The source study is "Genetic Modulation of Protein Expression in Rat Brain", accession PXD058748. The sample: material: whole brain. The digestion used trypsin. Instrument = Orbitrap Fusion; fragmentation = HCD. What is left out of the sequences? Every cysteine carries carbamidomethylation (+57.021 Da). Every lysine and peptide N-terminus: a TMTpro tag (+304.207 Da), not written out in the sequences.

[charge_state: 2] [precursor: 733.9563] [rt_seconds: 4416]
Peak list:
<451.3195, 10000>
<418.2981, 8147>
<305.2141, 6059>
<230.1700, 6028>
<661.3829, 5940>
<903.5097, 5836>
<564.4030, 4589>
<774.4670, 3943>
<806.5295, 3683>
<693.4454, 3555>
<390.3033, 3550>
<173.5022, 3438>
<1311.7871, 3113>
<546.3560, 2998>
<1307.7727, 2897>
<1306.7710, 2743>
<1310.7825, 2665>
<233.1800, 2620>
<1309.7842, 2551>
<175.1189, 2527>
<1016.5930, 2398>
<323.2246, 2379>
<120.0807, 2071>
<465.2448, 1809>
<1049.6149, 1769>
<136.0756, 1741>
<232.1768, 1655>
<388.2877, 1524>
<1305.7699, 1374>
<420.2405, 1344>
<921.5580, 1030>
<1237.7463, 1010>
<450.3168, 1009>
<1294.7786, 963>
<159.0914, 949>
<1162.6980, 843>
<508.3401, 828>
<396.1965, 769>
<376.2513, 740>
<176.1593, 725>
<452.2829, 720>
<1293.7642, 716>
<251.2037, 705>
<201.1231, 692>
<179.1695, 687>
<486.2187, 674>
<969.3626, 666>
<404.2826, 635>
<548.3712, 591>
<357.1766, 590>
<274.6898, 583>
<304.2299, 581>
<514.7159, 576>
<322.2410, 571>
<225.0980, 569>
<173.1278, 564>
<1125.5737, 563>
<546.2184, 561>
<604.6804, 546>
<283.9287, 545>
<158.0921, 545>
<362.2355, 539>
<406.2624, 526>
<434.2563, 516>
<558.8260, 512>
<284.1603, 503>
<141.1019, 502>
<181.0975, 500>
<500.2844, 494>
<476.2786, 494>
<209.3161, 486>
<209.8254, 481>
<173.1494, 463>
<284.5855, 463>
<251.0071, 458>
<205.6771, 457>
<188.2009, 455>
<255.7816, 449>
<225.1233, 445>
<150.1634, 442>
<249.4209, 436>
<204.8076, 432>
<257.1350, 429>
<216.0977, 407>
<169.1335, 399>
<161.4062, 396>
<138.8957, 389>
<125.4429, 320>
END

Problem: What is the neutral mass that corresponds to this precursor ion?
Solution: Result 1465.898 Da; calc: (m/z − 1.00728) × 2.

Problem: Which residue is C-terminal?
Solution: Lysine, i.e. K.

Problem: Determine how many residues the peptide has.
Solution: 7 residues long.

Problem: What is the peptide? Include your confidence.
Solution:
- LQDLELK [98%]

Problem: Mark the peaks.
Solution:
451.3195 → y1+
418.2981 → b1+
305.2141 → whole tag
661.3829 → b3+
903.5097 → b5+
564.4030 → y2+
774.4670 → b4+
806.5295 → y4+
693.4454 → y3+
390.3033 → a1+
546.3560 → b2+
1016.5930 → b6+
1049.6149 → y6+
921.5580 → y5+
486.2187 → QDLE internal
357.1766 → QDL internal